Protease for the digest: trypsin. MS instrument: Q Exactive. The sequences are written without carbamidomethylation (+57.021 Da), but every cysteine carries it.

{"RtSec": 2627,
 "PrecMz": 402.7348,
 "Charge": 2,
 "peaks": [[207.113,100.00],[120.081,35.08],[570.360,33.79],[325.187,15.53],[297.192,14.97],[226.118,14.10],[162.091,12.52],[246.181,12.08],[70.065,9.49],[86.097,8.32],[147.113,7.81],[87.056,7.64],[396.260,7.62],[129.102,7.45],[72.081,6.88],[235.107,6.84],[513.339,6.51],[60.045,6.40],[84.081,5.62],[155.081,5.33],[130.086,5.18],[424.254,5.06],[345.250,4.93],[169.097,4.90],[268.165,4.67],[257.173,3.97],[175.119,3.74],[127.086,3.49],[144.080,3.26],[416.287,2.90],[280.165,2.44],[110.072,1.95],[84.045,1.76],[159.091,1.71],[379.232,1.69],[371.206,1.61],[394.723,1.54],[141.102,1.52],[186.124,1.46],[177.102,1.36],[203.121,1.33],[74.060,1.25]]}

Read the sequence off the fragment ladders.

Precursor m/z 402.7348, charge 2+, neutral mass 803.455 Da.

y ions in order from the C-terminus, measured from water plus a proton (19.018):
y1 147.113: +128.095 = K
y2 246.181: +99.068 = V
y3 345.250: +99.069 = V
y4 416.287: +71.037 = A
y5 513.339: +97.052 = P
y6 570.360: +57.021 = G
Delta (MH+ - last y): 234.10 = perhaps A + Y, or F + S, or H + P (order unknown)

Sequence with mass gaps: [234.10 Da]GPAVVK.

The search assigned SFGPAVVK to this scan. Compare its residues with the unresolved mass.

The gap of 234.10 is SF, calculated 234.100.
Its calculated mass is 803.454 Da, and the precursor gives 803.455.

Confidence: almost certain
Ions assigned:
mz,ion
207.113,a_2
120.081,imm F
570.360,y_6
325.187,internal GPAV
226.118,internal GPA
246.181,y_2
70.065,imm P
147.113,y_1
129.102,y_1-18
72.081,imm V
235.107,b_2
513.339,y_5
60.045,a_1
84.081,imm K-17
155.081,internal GP
130.086,y_1-17
345.250,y_3
169.097,internal PA
268.165,internal PAV
257.173,y_5^2+
127.086,internal GP-28
416.287,y_4
141.102,internal PA-28